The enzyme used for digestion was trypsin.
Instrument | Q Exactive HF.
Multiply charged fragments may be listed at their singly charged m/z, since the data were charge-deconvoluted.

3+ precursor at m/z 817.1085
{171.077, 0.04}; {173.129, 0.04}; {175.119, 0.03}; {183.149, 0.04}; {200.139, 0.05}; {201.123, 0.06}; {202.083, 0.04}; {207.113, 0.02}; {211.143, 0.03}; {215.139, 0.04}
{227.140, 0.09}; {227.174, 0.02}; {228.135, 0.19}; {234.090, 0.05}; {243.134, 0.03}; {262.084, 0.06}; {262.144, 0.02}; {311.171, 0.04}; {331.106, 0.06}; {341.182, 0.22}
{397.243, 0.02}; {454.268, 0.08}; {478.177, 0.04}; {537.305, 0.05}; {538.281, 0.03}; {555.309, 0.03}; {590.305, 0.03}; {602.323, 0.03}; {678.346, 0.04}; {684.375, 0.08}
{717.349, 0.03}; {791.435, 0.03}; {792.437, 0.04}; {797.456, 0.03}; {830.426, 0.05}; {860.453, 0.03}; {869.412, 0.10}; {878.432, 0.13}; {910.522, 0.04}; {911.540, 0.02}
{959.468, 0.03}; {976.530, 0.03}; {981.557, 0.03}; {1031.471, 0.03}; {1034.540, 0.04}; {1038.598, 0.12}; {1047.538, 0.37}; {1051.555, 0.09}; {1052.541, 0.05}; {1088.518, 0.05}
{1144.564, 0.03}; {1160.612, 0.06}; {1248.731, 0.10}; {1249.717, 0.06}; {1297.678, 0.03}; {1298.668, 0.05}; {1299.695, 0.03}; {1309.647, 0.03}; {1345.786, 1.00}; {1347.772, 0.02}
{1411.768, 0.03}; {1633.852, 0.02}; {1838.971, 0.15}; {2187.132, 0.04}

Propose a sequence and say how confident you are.
1) (+42.01)-ALNLTFNSSNPPLGALLTAEHVK, 0.99

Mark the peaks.
ion	m/z
internal PL-CO	183.15
internal LN-CO	200.14
internal NS	202.08
internal PL	211.14
internal LT	215.14
b2	227.14
internal LL	227.17
internal LN	228.14
b3	341.18
b4	454.27
b5-H2O	537.31
b5-NH3	538.28
b5	555.31
y6	684.38
y7	797.46
y8	910.52
y9	981.56
y10	1038.60
y12	1248.73
y13	1345.79
b21-NH3	2187.13

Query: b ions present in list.
b2, b3, b4 and b5.

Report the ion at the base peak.
m/z 1345.786 is identified as y13, representing the last 13 residues (PPLGALLTAEHVK), charge 1+.

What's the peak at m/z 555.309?
The ion at m/z 555.309 is b5, corresponding to the first 5 residues (ALNLT), charge 1+.

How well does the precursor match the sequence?
The calculated m/z equals 817.1077; accordingly, the error equals +1.0 ppm.